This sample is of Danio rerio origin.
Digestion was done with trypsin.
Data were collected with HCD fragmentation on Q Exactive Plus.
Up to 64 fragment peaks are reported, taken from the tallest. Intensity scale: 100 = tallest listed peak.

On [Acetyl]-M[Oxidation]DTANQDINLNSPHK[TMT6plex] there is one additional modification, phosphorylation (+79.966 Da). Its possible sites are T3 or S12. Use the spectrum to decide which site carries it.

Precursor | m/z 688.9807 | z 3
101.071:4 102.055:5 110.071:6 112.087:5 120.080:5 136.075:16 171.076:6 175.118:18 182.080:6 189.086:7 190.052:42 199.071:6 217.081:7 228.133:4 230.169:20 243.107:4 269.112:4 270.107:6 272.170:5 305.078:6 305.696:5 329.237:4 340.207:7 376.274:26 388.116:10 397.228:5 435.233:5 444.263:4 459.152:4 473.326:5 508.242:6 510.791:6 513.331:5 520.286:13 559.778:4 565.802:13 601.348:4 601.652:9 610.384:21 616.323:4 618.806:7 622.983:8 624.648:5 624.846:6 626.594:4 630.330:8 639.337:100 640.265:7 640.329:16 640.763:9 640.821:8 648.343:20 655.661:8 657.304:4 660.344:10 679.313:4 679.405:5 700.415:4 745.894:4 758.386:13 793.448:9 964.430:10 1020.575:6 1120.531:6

The location is S12: [Acetyl]-M[Oxidation]DTANQDINLNS[Phospho]PHK[TMT6plex]. What is seen for y7^2+ at 559.778 and y8^2+ at 616.323 fits S12 and does not fit T3.

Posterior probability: 99%
Fragment annotation:
190.052: b1
376.274: y1
610.384: y3
230.169: tag ion
388.116: b3-18
793.448: y5-98
340.207: y4-98^2+
1020.575: y7-98
510.791: y7-98^2+
110.071: Imm-H
305.078: b2
624.846: y9-98^2+
513.331: y2
397.228: y5-98^2+
305.696: y3^2+
679.405: y4-98
459.152: b4-18
559.778: y7^2+
745.894: y11-98^2+
616.323: y8^2+
101.071: Imm-Q